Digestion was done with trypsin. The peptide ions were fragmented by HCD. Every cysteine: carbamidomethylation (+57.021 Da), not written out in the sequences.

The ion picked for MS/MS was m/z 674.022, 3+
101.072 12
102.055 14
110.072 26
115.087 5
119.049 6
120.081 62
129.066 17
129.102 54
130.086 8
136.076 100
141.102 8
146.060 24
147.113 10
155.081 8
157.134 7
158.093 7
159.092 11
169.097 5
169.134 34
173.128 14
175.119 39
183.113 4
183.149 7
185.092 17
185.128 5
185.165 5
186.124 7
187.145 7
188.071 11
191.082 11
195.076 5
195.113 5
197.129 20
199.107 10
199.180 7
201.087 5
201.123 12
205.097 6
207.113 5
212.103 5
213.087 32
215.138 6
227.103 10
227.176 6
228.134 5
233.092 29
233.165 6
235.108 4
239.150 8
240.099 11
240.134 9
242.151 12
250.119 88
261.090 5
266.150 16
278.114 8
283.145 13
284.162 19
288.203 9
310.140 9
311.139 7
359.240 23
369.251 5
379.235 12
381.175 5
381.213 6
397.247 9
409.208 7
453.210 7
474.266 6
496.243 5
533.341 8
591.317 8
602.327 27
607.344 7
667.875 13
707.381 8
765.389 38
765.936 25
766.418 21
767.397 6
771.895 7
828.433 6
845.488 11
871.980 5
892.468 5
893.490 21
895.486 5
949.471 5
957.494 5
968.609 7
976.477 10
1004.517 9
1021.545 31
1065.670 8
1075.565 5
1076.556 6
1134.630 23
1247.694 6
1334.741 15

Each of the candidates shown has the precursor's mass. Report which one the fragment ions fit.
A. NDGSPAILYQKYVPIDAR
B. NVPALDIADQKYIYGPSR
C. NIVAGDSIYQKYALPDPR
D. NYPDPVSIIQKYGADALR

The answer is NYPDPVSIIQKYGADALR, option D.

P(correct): 99%
Assigned peaks: 101.072 -> immonium Q, 136.076 -> immonium Y, 158.093 -> y1-NH3, 175.119 -> y1, 250.119 -> a2, 261.090 -> b2-NH3, 266.150 -> internal-PVS-H2O, 278.114 -> b2, 284.162 -> internal-PVS, 288.203 -> y2, 310.140 -> internal-PDP, 359.240 -> y3, 397.247 -> internal-PVSI, 409.208 -> internal-PDPV, 474.266 -> y4, 496.243 -> internal-PDPVS, 602.327 -> y6, 667.875 -> y12++, 765.389 -> y7, 765.936 -> y14++, 871.980 -> y16++, 893.490 -> y8, 1004.517 -> y9-NH3, 1021.545 -> y9, 1134.630 -> y10, 1334.741 -> y12